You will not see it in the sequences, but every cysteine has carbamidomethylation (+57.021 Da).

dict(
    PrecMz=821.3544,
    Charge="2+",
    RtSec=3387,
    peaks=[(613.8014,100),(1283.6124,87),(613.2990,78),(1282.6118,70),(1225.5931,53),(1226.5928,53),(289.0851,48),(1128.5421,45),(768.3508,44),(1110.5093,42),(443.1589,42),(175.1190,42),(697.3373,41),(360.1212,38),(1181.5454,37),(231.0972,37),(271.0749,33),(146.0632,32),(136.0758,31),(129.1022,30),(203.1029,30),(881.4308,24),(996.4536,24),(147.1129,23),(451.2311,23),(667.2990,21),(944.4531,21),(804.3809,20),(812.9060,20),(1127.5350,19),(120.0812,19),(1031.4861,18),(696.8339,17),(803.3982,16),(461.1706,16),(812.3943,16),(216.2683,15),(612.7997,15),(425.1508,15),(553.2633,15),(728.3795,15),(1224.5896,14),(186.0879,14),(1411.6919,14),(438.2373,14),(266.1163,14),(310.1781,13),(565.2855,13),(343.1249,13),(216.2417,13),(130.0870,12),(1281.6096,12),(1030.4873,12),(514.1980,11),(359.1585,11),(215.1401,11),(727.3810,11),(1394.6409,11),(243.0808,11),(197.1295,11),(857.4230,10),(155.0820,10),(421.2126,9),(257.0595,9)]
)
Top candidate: (+26.02)-M(+15.99)DATANDITNDQYK, probability 85%; or other, probability 15%
Calculated mass: 1640.6988 Da | Error: -2.8 ppm | Share of listed intensity explained: 44% | From protein: Protein disulfide-isomerase A4 (Pdia4, P08003) | Protein's organism: Mus musculus | Observed mass: 1640.694 Da | Order taken from the database: M1-D2
Peak annotations:
- y1-H2O, 129.10
- y1-NH3, 130.09
- immonium Y, 136.08
- a1, 146.06
- y1, 147.11
- b2-H2O, 271.07
- b2, 289.09
- y2, 310.18
- internal DATA, 359.16
- b3, 360.12
- y3-NH3, 421.21
- y3, 438.24
- b4-H2O, 443.16
- b4, 461.17
- b5-H2O, 514.20
- y4, 553.26
- y5, 667.30
- y6, 768.35
- y7, 881.43
- y8, 996.45
- y9, 1110.51
- y10, 1181.55
- y11, 1282.61
- y11 iso1, 1283.61

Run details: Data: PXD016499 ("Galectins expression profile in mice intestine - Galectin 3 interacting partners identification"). Sample species: Mus musculus. Protease used: trypsin. Ions fragmented via HCD.